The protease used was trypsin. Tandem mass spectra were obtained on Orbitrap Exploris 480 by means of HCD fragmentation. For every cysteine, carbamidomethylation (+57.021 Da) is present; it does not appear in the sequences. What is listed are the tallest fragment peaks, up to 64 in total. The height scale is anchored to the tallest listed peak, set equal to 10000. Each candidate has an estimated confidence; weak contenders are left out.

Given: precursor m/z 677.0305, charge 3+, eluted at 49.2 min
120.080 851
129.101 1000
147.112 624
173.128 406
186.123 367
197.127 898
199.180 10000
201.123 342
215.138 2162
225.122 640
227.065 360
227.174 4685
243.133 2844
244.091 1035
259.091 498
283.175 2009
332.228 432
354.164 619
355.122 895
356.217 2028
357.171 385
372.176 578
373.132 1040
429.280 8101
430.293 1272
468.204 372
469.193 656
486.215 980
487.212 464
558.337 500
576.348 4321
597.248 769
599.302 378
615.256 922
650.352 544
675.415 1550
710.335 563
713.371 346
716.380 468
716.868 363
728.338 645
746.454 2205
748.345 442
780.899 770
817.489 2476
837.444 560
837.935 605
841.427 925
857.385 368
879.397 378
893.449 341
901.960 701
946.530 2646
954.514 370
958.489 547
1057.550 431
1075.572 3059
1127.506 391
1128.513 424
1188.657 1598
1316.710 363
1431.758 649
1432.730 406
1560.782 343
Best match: LLEIEDQLEEAAVFPGKK
Confidence: 0.99
Mods: none; Formula: C92H149N21O30; Error: -4.1 ppm; Matched intensity: 82%
Peaks accounted for:
imm. F: 120.080
y1-H2O: 129.101
y1: 147.112
int(GK): 186.123
a2: 199.180
int(LE-CO): 215.138
int(LE-H2O): 225.122
b2: 227.174
int(LE): 243.133
int(DQ): 244.091
int(EE): 259.091
int(PGK): 283.175
y3: 332.228
int(EIE-H2O): 354.164
int(EDQ-H2O): 355.122
b3: 356.217
int(EIE): 372.176
int(EDQ): 373.132
y4: 429.280
int(IEDQ): 486.215
y5: 576.348
y12-NH3(2+): 650.352
y6: 675.415
b6: 713.371
y13(2+): 716.380
y7: 746.454
y14(2+): 780.899
y8: 817.489
y15(2+): 837.444
b7: 841.427
y16-NH3(2+): 893.449
y16(2+): 901.960
y9: 946.530
b8: 954.514
y10: 1075.572
y11: 1188.657
y12: 1316.710
y14: 1560.782